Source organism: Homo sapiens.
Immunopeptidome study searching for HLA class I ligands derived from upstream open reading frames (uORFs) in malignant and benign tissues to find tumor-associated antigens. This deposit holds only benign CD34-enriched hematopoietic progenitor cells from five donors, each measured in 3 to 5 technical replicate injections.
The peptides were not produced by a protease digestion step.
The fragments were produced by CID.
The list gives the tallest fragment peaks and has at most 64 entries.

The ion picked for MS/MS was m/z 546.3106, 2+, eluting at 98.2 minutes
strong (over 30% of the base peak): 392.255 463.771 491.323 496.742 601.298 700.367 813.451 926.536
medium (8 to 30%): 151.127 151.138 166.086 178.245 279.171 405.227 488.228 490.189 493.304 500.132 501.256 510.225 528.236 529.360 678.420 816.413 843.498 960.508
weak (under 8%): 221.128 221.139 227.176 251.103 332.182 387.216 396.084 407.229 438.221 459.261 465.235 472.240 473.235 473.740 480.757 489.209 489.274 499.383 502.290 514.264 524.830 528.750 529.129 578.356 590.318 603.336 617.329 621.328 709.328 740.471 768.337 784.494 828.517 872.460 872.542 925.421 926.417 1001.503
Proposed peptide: TFPPASVLLF
Match confidence: 0.99
Alternatives: none
Monoisotopic mass: 1090.6063 Da | Precursor mass error: +0.3 ppm | Backbone bonds with an ion: 6 of 9 | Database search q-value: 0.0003 | Protein match: Pre-rRNA-processing protein TSR1 homolog (TSR1, Q2NL82) | Location: 659-668 | Order not shown by the fragments: T1-F2, P3-A5
Identified fragments: 926.536 b9; 700.367 b7; 813.451 b8; 601.298 b6; 491.323 y4; 392.255 y3; 843.498 y8; 279.171 y2; 166.086 y1; 221.128 a2; 514.264 b5; 578.356 y5